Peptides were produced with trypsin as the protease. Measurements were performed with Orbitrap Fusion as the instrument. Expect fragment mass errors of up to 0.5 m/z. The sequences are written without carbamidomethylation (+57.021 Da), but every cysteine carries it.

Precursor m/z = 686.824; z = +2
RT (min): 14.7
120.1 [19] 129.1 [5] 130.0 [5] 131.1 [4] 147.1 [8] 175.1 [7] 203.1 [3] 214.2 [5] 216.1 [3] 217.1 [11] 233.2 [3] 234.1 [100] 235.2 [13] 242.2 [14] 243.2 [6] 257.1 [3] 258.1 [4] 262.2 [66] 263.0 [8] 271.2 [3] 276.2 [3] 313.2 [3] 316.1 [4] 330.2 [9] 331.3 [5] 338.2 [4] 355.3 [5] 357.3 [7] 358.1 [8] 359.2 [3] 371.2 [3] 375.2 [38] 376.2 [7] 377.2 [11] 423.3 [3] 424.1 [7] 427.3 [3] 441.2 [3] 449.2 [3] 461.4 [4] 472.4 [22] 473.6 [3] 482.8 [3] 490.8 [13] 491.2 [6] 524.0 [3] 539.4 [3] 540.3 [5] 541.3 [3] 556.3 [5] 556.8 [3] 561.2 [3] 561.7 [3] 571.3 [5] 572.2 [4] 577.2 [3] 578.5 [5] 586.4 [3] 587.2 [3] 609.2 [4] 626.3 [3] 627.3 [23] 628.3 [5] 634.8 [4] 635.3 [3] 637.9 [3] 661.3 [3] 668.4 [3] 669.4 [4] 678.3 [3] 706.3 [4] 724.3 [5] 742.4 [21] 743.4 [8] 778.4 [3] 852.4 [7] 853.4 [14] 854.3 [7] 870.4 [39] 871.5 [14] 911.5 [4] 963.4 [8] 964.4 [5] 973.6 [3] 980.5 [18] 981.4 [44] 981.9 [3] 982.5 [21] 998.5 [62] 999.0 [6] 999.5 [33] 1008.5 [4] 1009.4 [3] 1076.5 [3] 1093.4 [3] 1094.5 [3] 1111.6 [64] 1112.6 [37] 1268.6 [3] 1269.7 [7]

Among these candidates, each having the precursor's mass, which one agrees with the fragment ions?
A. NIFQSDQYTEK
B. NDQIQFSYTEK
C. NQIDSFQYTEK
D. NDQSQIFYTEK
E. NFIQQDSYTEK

E fits best.

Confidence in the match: 99%
Fragment annotation: 147.1 (y1); 276.2 (y2); 377.2 (y3); 540.3 (y4); 627.3 (y5); 742.4 (y6); 870.4 (y7); 998.5 (y8); 1111.6 (y9); 556.3 (y9^2); 262.2 (b2); 375.2 (b3); 129.1 (y1-H2O); 258.1 (y2-H2O); 724.3 (y6-H2O); 852.4 (y7-H2O); 853.4 (y7-NH3); 980.5 (y8-H2O); 981.4 (y8-NH3); 490.8 (y8-H2O^2); 1093.4 (y9-H2O); 1094.5 (y9-NH3); 358.1 (b3-NH3); 234.1 (a2); 120.1 (imm(F)); 376.2 (b3 iso1); 628.3 (y5 iso1); 743.4 (y6 iso1); 854.3 (y7-NH3 iso1); 871.5 (y7 iso1); 1112.6 (y9 iso1)